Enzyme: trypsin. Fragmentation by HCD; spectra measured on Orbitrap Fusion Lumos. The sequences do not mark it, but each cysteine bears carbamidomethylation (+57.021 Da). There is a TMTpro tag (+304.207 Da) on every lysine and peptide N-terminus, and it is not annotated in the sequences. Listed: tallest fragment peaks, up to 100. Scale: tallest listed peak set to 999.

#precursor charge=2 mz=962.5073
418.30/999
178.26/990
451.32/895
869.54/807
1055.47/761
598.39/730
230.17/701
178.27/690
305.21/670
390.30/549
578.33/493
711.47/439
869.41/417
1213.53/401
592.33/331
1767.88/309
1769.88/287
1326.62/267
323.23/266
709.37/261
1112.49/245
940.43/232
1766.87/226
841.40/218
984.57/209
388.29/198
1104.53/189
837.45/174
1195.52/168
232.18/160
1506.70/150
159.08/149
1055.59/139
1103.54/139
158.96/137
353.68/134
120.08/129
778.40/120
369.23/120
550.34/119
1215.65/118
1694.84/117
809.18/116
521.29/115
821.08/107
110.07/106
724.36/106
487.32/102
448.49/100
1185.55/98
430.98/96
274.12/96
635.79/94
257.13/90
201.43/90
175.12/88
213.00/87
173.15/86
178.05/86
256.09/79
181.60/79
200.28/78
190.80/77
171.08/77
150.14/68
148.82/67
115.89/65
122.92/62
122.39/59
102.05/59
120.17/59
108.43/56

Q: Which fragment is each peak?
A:
m/z 120.08: imm(F)
m/z 159.08: int. GT
m/z 305.21: whole tag
m/z 390.30: a1
m/z 418.30: b1
m/z 451.32: y1
m/z 550.34: a2
m/z 578.33: b2
m/z 598.39: y2
m/z 709.37: b3
m/z 711.47: y3
m/z 841.40: a4
m/z 869.41: b4
m/z 869.54: y5
m/z 940.43: b5
m/z 984.57: y6
m/z 1055.47: b6
m/z 1112.49: b7
m/z 1195.52: b8-H2O
m/z 1213.53: b8
m/z 1215.65: y8
m/z 1326.62: b9
m/z 1506.70: y10

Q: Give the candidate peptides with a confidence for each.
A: LCMCADGTLFK [0.99]

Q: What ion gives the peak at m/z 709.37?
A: The signal at m/z 709.37 corresponds to b3, namely the first 3 residues (LCM), charge 1+.

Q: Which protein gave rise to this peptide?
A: Beta-sarcoglycan (Sgcb, P82349), residues 289 to 299 (not unique: other genes encoding it, 1).

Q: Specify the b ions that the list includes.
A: b1, b2, b3, b4, b5, b6, b7, b8 and b9.

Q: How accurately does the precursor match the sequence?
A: Calculation gives m/z 962.5029, hence an error of +4.5 ppm.